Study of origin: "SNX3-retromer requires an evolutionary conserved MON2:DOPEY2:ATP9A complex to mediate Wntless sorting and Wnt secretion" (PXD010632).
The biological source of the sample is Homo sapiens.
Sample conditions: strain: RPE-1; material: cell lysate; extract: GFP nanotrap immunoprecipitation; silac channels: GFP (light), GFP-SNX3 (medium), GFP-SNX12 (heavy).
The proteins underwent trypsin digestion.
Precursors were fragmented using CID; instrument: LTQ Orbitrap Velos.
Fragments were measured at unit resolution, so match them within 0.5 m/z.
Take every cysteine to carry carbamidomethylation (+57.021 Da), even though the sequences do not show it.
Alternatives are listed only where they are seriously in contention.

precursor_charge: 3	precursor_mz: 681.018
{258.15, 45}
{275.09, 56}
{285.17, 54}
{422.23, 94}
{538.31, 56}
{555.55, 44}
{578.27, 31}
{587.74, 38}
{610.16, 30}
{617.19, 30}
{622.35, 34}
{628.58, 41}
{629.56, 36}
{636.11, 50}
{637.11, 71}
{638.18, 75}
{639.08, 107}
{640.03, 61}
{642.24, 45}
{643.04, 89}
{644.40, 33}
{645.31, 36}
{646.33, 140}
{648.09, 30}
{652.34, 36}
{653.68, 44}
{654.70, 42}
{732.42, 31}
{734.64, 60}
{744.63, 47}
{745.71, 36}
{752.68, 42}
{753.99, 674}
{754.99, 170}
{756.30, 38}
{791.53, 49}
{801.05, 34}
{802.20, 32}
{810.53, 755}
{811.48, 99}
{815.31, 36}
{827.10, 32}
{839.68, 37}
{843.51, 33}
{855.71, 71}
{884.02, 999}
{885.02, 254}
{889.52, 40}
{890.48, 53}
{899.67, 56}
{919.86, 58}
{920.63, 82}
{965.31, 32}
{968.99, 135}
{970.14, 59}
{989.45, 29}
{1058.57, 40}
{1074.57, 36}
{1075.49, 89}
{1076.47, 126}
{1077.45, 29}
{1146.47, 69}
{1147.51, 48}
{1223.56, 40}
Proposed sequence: NCFLCATVTTER[+10.0083]PVQVK[+8.0142]
P(correct): 99%
Lower-ranked matches: -
Mods: a heavy SILAC label on R12 and a heavy SILAC label on K17 | Chemical formula: C74[13C]12H143N19[15N]6O27S2 | Intensity explained: 49% | Backbone bonds with an ion: 7 of 16 | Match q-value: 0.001 | Protein's organism: Homo sapiens | Neutral mass: 2040.032 Da
Marked peaks:
- b2, 275.09
- b3, 422.23
- y9++, 538.31
- y5, 578.27
- y16+++, 643.04
- b12++, 732.42
- y6, 744.63
- y13++, 753.99
- y14++, 810.53
- y15++, 884.02
- y9, 1075.49